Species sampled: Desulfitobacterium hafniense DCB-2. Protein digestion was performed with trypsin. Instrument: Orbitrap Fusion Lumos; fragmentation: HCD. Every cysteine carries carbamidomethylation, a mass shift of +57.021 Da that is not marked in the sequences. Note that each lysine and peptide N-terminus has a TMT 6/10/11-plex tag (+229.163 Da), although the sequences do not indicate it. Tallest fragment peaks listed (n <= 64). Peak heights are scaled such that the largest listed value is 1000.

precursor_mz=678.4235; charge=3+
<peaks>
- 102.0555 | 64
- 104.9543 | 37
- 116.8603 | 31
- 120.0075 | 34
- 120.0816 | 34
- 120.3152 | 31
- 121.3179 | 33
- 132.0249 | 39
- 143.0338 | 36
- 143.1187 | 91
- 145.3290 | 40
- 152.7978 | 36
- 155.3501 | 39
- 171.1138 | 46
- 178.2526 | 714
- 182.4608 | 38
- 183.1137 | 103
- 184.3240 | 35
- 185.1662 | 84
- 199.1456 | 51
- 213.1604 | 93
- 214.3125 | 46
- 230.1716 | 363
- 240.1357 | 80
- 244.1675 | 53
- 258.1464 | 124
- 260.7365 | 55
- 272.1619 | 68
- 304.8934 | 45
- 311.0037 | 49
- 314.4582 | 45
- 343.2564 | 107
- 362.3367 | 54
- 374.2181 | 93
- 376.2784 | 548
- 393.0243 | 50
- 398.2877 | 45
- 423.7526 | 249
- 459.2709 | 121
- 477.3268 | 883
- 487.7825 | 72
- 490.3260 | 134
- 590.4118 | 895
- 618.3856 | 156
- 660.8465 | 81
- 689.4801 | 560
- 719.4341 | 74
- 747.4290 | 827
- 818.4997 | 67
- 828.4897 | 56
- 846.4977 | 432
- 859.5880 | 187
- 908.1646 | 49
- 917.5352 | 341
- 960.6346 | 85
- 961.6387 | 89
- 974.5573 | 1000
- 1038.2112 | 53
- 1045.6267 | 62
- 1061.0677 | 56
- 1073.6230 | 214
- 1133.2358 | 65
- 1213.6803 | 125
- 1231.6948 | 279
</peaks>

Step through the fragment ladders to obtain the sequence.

Converting the precursor at m/z 678.4235 (3+) to neutral mass gives 2032.249 Da.

From a start of water plus a proton (19.018), the y ions read from the C-terminal end:
y1 376.2784: +357.2606 = K(+229.16)
y2 477.3268: +101.0484 = T
y3 590.4118: +113.0850 = L/I
y4 689.4801: +99.0683 = V
y6 859.5880: +170.1079 = a mass that would fit A + V, or G + L/I
y7 960.6346: +101.0466 = T
Taking the last y ion from MH+ leaves 1072.62 = an unread stretch

b series (read from the N-terminus; start 1.007, a proton):
b1 343.2564: +342.2491 = L/I with the terminal +229.16
b2 490.3260: +147.0696 = F
b3 618.3856: +128.0596 = Q
b4 747.4290: +129.0434 = E
b5 846.4977: +99.0687 = V
b6 917.5352: +71.0375 = A
b7 974.5573: +57.0221 = G
b8 1073.6230: +99.0657 = V
b10 1231.6948: +158.0718 = a mass that would fit A + S, or G + T

From b 1231.6948, y 859.5880 and the neutral mass: 57.02 = G
From b 1231.6948, y 689.4801 and the neutral mass: 113.09 = L/I

The matching sequence is LFQEVAGVTGIVLTK, which has a calculated mass of 2032.234 Da. Note that the steps do not separate L from I.

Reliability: 0.99
Peak labels: b7 (974.56), y3 (590.41), y2 (477.33), b4 (747.43), y4 (689.48), y1 (376.28), b5 (846.50), tag ion (230.17), b6 (917.54), b10 (1231.69), b8 (1073.62), y6 (859.59), b3 (618.39), b2 (490.33), b10-H2O (1213.68), internal-GVT (258.15), b1 (343.26), internal-IV (213.16), internal-VA-CO (143.12), y7 isotope (961.64), y7 (960.63), internal-IV-CO (185.17), internal-GVT-H2O (240.14), a4 (719.43), internal-TGI (272.16), a5 (818.50), imm E (102.06), a8 (1045.63), b5-H2O (828.49), internal-VA (171.11), imm F (120.08)